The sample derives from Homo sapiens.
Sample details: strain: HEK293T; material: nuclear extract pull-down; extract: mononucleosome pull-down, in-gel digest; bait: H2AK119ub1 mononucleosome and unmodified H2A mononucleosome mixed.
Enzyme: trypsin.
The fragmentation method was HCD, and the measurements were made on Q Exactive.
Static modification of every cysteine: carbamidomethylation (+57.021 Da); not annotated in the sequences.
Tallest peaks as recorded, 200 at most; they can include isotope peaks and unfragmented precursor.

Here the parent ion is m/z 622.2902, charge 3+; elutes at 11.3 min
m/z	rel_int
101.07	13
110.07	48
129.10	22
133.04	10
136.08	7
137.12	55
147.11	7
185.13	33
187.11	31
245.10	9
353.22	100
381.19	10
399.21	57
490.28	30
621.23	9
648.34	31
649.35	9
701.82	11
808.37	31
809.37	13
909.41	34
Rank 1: K(+8.01)FDPM(+15.99)GQQTCSAHPAR(+10.01)
P(correct): 0.90
Other contenders: none in contention
Modifications: a heavy SILAC label on K1, oxidation on M5 and a heavy SILAC label on R16; Elemental formula: C64[13C]12H119N19[15N]6O25S2; Theoretical neutral mass: 1863.8475 Da; Precursor error: +0.7 ppm; Share of listed intensity explained: 73%; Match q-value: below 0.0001; Species: Homo sapiens; Measured neutral mass: 1863.849 Da; Order not fixed by the main ion series: K1-D3, P4-Q8, S11-A12, P14-A15
Peak annotations:
185.13	y1
353.22	y3
490.28	y4
648.34	y6
808.37	y7
909.41	y8
399.21	b3
245.10	internal PM(+15.99)
101.07	imm(Q)
110.07	imm(H)
133.04	imm(C(cam))
649.35	y6 13C
809.37	y7 13C